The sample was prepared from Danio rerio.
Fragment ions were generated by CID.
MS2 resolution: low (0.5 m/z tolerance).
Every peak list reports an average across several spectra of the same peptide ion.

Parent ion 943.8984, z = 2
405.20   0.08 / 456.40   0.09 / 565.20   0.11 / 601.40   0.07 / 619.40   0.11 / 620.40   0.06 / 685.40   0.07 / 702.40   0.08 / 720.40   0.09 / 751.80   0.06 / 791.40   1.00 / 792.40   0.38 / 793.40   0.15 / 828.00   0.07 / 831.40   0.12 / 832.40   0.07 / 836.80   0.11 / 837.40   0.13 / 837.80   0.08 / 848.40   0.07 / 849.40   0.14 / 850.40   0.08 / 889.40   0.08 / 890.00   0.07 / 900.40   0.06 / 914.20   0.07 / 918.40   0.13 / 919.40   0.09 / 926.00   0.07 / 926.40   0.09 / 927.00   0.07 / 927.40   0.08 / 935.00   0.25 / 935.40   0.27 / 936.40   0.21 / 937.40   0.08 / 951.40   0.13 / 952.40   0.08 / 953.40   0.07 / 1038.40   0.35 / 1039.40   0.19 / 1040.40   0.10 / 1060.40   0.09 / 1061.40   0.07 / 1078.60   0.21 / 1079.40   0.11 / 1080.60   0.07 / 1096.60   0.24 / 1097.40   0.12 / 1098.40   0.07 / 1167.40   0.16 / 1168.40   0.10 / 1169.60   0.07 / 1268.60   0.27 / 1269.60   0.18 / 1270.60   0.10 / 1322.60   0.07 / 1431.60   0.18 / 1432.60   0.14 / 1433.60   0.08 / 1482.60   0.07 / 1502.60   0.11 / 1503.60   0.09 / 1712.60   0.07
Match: DVGLAYTESC(+57.02)PEC(+57.02)TER
P(correct): 0.99
Modifications: carbamidomethylation on C10 and carbamidomethylation on C13 | Calculated monoisotopic mass: 1885.7822 Da | Intensity explained: 67% | Cleavages seen: 11 of 15
Marked peaks: 405.20 = y3, 456.40 = b5, 565.20 = y4, 601.40 = b6-18, 619.40 = b6, 702.40 = b7-18, 720.40 = b7, 751.80 = y12^2, 791.40 = y6, 792.40 = y6 iso1, 828.00 = y14-18^2, 831.40 = b8-18, 832.40 = b8-18 iso1, 836.80 = y14^2, 849.40 = b8, 850.40 = b8 iso1, 918.40 = b9-18, 919.40 = b9-18 iso1, 935.00 = p-18^2, 951.40 = y7, 952.40 = y7 iso1, 1038.40 = y8, 1039.40 = y8 iso1, 1096.60 = b10, 1097.40 = b10 iso1, 1167.40 = y9, 1168.40 = y9 iso1, 1268.60 = y10, 1269.60 = y10 iso1, 1322.60 = b12, 1431.60 = y11, 1432.60 = y11 iso1, 1482.60 = b13, 1502.60 = y12, 1503.60 = y12 iso1, 1712.60 = b15